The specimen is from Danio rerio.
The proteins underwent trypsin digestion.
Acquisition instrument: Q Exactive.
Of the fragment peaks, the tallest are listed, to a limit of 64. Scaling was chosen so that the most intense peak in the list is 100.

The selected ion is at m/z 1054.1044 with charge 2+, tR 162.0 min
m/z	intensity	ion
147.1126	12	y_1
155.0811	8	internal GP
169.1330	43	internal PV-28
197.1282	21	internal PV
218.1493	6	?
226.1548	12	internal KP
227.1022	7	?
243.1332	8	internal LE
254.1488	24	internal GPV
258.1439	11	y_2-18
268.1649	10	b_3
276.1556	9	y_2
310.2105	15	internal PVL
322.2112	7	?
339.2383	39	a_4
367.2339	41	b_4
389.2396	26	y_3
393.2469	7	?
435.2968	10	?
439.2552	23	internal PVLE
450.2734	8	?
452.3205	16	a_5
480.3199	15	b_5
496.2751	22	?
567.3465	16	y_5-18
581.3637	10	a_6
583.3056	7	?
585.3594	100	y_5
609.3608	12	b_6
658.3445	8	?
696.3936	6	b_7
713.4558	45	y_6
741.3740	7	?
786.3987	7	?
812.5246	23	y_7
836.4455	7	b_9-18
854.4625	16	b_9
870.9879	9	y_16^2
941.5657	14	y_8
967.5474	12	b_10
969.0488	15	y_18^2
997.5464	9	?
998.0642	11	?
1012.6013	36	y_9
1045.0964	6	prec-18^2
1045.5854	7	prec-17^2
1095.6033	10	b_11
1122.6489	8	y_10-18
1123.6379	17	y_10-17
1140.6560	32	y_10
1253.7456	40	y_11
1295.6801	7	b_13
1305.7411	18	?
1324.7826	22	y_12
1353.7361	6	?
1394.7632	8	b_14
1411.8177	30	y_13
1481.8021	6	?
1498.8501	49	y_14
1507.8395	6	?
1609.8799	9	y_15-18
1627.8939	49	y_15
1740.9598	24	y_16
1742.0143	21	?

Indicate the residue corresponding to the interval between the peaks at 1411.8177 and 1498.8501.
gap=87.0324; residue=serine (S); residue mass=87.0320

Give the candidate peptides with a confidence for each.
1. IGPVLESSALQAEVKPVLEK	99%